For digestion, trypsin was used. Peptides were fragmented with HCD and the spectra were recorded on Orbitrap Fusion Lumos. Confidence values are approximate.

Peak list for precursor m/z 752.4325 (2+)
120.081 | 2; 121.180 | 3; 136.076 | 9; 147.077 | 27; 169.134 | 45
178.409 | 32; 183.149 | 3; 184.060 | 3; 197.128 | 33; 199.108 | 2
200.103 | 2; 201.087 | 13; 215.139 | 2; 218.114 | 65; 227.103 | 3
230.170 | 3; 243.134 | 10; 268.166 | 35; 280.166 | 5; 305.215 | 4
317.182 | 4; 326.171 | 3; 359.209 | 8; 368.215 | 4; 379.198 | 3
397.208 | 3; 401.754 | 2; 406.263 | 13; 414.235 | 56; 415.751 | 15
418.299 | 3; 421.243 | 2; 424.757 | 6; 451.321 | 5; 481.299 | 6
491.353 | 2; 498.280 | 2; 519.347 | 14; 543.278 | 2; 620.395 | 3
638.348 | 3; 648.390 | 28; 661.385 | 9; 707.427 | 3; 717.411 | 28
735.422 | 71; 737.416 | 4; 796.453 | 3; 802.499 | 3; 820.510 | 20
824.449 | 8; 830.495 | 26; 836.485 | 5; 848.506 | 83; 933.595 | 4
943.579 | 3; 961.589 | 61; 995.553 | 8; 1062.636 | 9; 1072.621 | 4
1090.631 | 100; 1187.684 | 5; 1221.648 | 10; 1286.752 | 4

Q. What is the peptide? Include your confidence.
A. [+304.2071]-TIESILEPVAQ [0.99]

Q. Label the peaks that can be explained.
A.
mz,ion
147.077,y1
169.134,internal-PV-CO
197.128,internal-PV
199.108,internal-EP-CO
200.103,y2-H2O
201.087,y2-NH3
215.139,internal-IE-CO
218.114,y2
227.103,internal-EP
243.134,internal-IE
268.166,internal-PVA
305.215,intact tag
317.182,y3
326.171,internal-EPV
397.208,y4-NH3
406.263,b1
414.235,y4
491.353,a2
519.347,b2
543.278,y5
620.395,a3
638.348,y6-H2O
648.390,b3
707.427,a4
717.411,b4-H2O
735.422,b4
820.510,a5
830.495,b5-H2O
848.506,b5
933.595,a6
943.579,b6-H2O
961.589,b6
1062.636,a7
1072.621,b7-H2O
1090.631,b7
1187.684,b8
1286.752,b9

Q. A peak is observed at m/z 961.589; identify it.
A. For m/z 961.589, the assignment is b6: the first 6 residues (TIESIL), charge 1+.

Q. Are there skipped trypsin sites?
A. None present.

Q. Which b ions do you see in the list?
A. b1, b2, b3, b4, b5, b6, b7, b8 and b9.